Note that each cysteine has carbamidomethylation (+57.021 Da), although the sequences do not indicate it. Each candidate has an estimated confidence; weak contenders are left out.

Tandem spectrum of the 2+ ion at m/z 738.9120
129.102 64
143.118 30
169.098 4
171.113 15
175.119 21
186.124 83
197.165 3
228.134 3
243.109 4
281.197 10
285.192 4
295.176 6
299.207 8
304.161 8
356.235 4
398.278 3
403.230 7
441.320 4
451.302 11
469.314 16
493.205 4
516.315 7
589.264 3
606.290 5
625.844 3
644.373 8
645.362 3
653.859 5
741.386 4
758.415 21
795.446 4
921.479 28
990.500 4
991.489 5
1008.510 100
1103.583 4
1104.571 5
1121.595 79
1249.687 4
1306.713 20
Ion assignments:
143.118	a2
171.113	b2
175.119	y1
186.124	internal GK
228.134	b3
243.109	internal NQ
285.192	internal VGK
299.207	internal GKL
304.161	y2
398.278	internal VGKL
403.230	y3
441.320	a5
451.302	b5-H2O
469.314	b5
493.205	internal SYNQ
516.315	y4
644.373	y5
653.859	y11²⁺
741.386	y6-NH3
758.415	y6
921.479	y7
990.500	y8-H2O
991.489	y8-NH3
1008.510	y8
1103.583	y9-H2O
1104.571	y9-NH3
1121.595	y9
1249.687	y10
1306.713	y11
Top candidate: AVGKLSYNQLVER
Reliability: almost certain, 99%
Modified residues: none
Chemical formula: C65H109N19O20
Precursor error: -0.1 ppm
Backbone bonds with an ion: 11 of 12
Residues whose order the peaks leave open: A1-V2

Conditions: Conditions of this sample: run type: standard. Fragmentation = HCD. Sample: chemically synthesised peptides.